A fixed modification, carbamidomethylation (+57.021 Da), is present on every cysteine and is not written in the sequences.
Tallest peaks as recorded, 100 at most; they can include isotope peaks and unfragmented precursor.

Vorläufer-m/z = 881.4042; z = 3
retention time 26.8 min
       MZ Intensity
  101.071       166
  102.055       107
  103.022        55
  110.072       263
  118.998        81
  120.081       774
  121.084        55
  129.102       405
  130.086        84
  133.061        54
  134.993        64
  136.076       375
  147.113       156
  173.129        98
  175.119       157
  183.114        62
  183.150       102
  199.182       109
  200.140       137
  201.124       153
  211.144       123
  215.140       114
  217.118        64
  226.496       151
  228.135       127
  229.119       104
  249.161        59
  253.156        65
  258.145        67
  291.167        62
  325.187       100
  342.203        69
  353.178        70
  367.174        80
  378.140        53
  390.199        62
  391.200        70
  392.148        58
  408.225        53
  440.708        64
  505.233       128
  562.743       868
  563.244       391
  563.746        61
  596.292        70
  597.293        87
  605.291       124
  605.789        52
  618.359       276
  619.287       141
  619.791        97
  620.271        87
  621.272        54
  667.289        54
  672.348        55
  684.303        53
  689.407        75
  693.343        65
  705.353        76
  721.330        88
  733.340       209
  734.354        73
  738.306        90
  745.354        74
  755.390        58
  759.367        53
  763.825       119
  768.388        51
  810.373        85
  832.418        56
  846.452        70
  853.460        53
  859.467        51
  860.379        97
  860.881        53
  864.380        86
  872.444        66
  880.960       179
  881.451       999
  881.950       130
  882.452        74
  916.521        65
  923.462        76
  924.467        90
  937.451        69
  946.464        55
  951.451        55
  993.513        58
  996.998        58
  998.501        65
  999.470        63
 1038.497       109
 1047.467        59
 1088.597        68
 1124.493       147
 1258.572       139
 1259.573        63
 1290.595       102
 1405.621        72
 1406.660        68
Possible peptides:
#1 FREYHFEDLFGYDLCFLNEK (prob. 0.99)
Chemical formula: C124H168N28O35S | Precursor error: -1.5 ppm | Bond coverage: 13 of 19 | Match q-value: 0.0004 | Source protein: DNA polymerase alpha-binding protein (CTF4, Q01454) | Location: 523-542 | Neutral mass: 2641.191 Da
Assignments:
immonium E: 102.06
immonium H: 110.07
immonium F: 120.08
immonium F 13C: 121.08
y1-H2O: 129.10
y1-NH3: 130.09
immonium Y: 136.08
y1: 147.11
internal LN-CO: 200.14
internal DL-CO: 201.12
internal LN: 228.14
internal DL: 229.12
y2-H2O: 258.15
b5^2: 367.17
y3: 390.20
internal FED: 392.15
b6^2: 440.71
b7^2: 505.23
b8^2: 562.74
b8^2 13C: 563.24
b8^2 13C2: 563.75
b4: 596.29
b9^2: 619.29
b9^2 13C: 619.79
b10-NH3^2: 684.30
b11^2: 721.33
b5: 733.34
y6: 810.37
b13^2: 860.38
b13^2 13C: 860.88
y7: 923.46
y8: 1038.50
b8: 1124.49
y10: 1258.57
y10 13C: 1259.57
y11: 1405.62

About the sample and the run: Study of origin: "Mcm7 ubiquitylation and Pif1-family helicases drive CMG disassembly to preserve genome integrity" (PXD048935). This one is from Saccharomyces cerevisiae. Recorded for this sample: strain: W303 background; material: cell extract immunoprecipitate; time: mid S-phase; extract: IgG immunoprecipitation, gel lane cut into 40 slices. Cleaved with trypsin. For these measurements the instrument was Orbitrap Exploris 480.